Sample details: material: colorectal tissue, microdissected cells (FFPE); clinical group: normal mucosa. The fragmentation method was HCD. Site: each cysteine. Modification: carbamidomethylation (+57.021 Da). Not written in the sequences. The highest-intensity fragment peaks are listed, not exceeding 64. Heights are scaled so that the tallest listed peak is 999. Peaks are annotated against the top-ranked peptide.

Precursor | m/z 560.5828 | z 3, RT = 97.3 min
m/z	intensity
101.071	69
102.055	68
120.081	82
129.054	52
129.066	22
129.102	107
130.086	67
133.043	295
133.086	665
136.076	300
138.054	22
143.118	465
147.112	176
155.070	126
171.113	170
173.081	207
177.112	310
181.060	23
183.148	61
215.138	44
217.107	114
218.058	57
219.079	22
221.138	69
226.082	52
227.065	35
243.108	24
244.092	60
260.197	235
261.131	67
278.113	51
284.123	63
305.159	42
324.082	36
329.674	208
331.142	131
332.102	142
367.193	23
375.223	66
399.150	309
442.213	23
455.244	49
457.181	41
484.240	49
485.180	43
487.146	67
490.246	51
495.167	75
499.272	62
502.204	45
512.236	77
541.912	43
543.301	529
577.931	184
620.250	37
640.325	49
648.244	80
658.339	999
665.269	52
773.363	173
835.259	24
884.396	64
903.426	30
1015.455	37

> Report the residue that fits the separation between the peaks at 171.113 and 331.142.
Peak-to-peak difference 160.029; matches cysteine (C) with carbamidomethylation, residue mass 160.031.

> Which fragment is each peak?
y1 +K 147.112
y2 +L 260.197
y3 +D 375.223
y4 +D 490.246
y6 +PA 658.339
y6 2+ 329.674
y7 +D 773.363
b2 +GL 171.113
b3 +C 331.142
b5 +GN 502.204
b6 +Y 665.269
y1-H2O 129.102
y1-NH3 130.086
y6-H2O 640.325
y8-NH3 884.396
y8-H2O 2+ 442.213
b5-NH3 485.180
b6-NH3 648.244
a2 143.118
internal-CG 218.058
internal-NQ 243.108
internal-QD 244.092
internal-NY 278.113
internal-DPA 284.123
internal-CGN 332.102
internal-DPAD 399.150
internal-CGNY 495.167
internal-PADDL 512.236
Imm-Q 101.071
Imm-C(cam) 133.043
Imm-Y 136.076

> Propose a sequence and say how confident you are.
GLCGNYNQDPADDLK
Probability correct: 99%
Alternative assignments: n/a